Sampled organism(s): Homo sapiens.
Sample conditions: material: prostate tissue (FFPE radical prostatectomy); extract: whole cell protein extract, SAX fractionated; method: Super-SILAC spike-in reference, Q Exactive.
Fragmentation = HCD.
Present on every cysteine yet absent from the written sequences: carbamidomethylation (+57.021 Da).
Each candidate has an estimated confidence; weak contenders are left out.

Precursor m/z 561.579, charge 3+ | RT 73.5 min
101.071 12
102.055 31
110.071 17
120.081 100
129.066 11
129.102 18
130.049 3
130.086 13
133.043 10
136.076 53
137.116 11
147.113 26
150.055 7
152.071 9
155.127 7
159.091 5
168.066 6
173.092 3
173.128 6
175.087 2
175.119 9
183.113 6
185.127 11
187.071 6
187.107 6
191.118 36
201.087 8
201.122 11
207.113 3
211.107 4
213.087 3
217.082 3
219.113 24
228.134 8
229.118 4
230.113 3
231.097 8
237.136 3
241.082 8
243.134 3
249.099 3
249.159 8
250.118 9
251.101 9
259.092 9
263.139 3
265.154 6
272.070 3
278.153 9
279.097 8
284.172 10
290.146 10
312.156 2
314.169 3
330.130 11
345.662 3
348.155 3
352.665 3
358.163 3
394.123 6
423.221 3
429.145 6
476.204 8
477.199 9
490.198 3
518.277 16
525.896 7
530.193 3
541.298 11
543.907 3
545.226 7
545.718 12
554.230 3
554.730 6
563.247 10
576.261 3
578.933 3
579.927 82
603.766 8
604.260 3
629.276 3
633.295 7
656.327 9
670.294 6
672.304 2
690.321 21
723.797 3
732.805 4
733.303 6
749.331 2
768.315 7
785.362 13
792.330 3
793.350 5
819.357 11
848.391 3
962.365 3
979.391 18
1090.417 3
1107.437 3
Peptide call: FAEEVQCEGN[Deamidated]SFHK [near certain, 99%]
Elemental formula: C72H103N19O26S
Monoisotopic mass: 1681.7042 Da
Intensity explained: 48%
Cleavages seen: 12 of 13
Species: Homo sapiens
Precursor neutral mass: 1681.715 Da
Peak identities: 101.071 = imm. Q, 102.055 = imm. E, 110.071 = imm. H, 120.081 = imm. F, 129.102 = y1-H2O, 130.086 = y1-NH3, 133.043 = imm. C(cam), 147.113 = y1, 191.118 = a2, 219.113 = b2, 284.172 = y2, 330.130 = int(AEE), 345.662 = y6++, 348.155 = b3, 358.163 = int(EEV), 477.199 = b4, 490.198 = y8++, 518.277 = y4, 545.226 = y9-H2O++, 545.718 = y9-NH3++, 554.230 = y9++, 576.261 = b5, 603.766 = y10++, 633.295 = y5, 672.304 = y6-H2O, 690.321 = y6, 723.797 = y12-H2O++, 732.805 = y12++, 733.303 = y12++ M+1, 768.315 = y13++, 819.357 = y7, 962.365 = y8-NH3, 979.391 = y8, 1090.417 = y9-NH3, 1107.437 = y9